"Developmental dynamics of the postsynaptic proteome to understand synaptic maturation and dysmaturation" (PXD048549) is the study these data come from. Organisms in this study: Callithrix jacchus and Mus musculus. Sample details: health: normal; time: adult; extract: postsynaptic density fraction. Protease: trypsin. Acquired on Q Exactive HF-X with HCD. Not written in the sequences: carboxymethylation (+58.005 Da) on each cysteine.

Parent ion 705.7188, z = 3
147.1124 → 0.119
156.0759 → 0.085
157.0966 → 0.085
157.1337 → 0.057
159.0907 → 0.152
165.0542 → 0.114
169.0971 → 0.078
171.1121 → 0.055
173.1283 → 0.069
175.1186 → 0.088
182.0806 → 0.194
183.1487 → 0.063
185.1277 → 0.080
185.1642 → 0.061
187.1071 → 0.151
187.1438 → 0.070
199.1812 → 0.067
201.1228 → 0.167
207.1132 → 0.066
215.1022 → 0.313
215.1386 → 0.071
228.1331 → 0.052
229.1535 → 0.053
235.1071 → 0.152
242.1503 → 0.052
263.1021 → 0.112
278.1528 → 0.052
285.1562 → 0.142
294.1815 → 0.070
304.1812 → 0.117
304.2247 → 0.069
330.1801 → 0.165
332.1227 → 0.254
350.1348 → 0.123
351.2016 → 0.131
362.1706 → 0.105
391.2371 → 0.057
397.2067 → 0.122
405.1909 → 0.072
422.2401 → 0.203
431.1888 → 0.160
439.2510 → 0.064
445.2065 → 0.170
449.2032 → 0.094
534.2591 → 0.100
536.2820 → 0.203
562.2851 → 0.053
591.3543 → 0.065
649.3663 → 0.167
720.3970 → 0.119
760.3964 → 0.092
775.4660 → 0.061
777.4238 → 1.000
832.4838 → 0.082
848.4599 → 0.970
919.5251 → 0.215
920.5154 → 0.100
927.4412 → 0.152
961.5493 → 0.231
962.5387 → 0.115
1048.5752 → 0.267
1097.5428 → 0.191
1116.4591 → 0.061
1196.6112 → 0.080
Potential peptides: {"KGEPISAEDLGVSGALTVLMK": 0.90}
Error: +2.5 ppm | Bonds covered: 9 of 20 | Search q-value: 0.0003 | Source protein: C-1-tetrahydrofolate synthase, cytoplasmic (MTHFD1, A0A8I3ZZ26) | Location: 637-657 | Organism: Callithrix jacchus
Explained peaks: {"147.11": "y1", "169.10": "b2-NH3", "278.15": "y2", "391.24": "y3", "591.35": "y5", "775.47": "y7", "832.48": "y8", "919.53": "y9", "927.44": "b9", "1097.54": "b11", "1196.61": "b12"}